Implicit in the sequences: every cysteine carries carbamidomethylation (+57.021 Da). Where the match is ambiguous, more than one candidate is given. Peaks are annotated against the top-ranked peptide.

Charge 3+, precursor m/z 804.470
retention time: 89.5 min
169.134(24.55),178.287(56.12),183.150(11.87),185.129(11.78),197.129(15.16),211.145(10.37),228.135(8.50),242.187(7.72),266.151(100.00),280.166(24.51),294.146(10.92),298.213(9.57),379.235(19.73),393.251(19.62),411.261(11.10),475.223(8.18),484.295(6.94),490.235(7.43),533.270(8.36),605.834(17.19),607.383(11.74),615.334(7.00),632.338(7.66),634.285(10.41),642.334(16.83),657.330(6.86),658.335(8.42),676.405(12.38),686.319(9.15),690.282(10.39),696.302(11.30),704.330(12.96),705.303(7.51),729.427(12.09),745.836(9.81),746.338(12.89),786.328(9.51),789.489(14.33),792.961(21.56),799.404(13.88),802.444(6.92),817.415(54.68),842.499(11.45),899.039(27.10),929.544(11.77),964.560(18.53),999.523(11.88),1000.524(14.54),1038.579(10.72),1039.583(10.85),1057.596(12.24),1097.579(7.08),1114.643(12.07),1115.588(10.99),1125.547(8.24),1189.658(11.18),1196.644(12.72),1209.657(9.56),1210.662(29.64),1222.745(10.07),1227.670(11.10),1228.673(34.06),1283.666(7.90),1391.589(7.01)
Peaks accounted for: b2 at 185.129; b3 at 298.213; b4 at 484.295; b5 at 615.334; y7 at 729.427; y15(2+) at 792.961; y17(2+) at 899.039; y9 at 929.544; y18(2+) at 964.560; b19-NH3(2+) at 1039.583; y19(2+) at 1057.596; y11 at 1189.658; b11 at 1222.745
Sequence: AILWMIVPKGLPYSIVNQALGK
Conf.: 90%
Matched intensity: 17%; Source protein: DNA-directed RNA polymerase subunit beta' (rpoC, P0A8T8); Location: 577-598; Order taken from the database: A1-I2, I6-V7, P8-L11, P12-Y13, S14-I15, V16-K22

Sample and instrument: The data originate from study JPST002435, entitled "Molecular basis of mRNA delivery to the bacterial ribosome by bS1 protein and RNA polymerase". Origin (species): Escherichia coli. Sample conditions: fraction: peptide SEC fraction 7. Digestion: trypsin. Mass spectrometer Orbitrap Fusion Lumos, fragmentation HCD.